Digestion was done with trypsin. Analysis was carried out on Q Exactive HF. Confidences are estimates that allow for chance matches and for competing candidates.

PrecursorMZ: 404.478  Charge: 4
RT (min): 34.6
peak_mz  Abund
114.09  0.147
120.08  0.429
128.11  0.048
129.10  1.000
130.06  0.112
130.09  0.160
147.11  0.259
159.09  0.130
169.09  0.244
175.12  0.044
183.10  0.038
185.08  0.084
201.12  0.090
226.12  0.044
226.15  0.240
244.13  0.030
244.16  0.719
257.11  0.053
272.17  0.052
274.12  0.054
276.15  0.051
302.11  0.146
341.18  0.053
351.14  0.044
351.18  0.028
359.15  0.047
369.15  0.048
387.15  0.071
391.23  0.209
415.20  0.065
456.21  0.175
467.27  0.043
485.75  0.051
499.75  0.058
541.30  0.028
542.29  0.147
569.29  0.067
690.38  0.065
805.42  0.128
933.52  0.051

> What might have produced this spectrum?
IPKDDIKDWIFPK
Confidence: 99%
Alternatives: none in contention

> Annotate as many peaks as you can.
{"immonium F": 120.08, "y1-H2O": 129.10, "y1-NH3": 130.09, "y1": 147.11, "immonium W": 159.09, "y2-H2O": 226.15, "int(KD)": 244.13, "y2": 244.16, "int(DW-CO)": 274.12, "int(DW)": 302.11, "int(PKD)": 341.18, "int(KDD)": 359.15, "y3": 391.23, "int(DWI)": 415.20, "int(PKDD)": 456.21, "y7++": 467.27, "a5": 541.30, "b5": 569.29, "y6": 805.42, "y7": 933.52}

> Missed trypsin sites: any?
2, namely after K3 and K7.

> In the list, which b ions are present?
b5.

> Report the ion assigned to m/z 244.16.
The peak at m/z 244.16 is assigned to y2, which represents the last 2 residues (PK), charge 1+.